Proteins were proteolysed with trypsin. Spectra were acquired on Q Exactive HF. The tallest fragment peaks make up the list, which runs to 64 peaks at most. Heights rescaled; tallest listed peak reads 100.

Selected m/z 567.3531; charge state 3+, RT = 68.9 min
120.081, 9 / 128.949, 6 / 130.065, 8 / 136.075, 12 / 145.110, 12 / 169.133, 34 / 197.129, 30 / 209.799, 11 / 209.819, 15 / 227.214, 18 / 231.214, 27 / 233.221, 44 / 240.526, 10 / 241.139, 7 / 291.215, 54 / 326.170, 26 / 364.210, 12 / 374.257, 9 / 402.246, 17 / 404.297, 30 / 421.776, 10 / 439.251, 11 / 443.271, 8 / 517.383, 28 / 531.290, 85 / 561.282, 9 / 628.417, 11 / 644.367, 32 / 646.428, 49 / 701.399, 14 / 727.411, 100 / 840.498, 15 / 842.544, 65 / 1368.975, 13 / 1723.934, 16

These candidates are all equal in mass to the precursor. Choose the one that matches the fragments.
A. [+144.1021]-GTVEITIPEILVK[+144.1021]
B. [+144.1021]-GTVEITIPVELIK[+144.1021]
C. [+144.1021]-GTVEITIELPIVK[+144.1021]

Option B: [+144.1021]-GTVEITIPVELIK[+144.1021]. Totals of matched b and y ions: 6 for A, 9 for B and 6 for C.

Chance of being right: 99%
Fragment annotation:
* 291.22 = y_1
* 404.30 = y_2
* 517.38 = y_3
* 646.43 = y_4
* 842.54 = y_6
* 421.78 = y_6^2
* 402.25 = b_3
* 531.29 = b_4
* 644.37 = b_5
* 628.42 = y_4-H2O
* 727.41 = b_6-H2O
* 840.50 = b_7-H2O
* 374.26 = a_3
* 169.13 = internal PV-CO
* 197.13 = internal PV
* 326.17 = internal PVE
* 439.25 = internal IPVE
* 145.11 = intact tag